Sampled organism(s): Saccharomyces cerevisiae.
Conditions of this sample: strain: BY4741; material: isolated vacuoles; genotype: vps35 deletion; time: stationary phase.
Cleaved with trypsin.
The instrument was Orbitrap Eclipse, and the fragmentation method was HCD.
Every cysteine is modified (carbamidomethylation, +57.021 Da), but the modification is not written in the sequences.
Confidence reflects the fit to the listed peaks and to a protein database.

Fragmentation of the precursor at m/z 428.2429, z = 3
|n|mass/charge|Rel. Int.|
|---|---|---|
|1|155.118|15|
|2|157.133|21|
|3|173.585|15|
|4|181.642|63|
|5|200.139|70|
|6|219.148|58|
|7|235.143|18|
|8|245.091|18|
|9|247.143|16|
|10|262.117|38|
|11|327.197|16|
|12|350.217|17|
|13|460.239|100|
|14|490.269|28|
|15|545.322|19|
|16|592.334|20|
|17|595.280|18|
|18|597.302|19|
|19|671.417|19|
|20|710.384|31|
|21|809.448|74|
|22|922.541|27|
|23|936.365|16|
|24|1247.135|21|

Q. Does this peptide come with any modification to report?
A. None.

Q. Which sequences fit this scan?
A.
1. VFNIVIHPTDK: 99%

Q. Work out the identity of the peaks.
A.
173.585  y3-NH3^2
219.148  a2
247.143  b2
262.117  int FN
350.217  int VIH
460.239  y4
592.334  y10^2
597.302  y5
710.384  y6
809.448  y7
922.541  y8

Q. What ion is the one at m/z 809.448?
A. You are looking at y7 at m/z 809.448, which corresponds to the last 7 residues (VIHPTDK), charge 1+.

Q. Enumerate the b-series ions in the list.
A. b2.

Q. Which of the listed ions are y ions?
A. y4, y5, y6, y7, y8 and y10.

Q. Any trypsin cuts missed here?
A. Missed cleavages: none.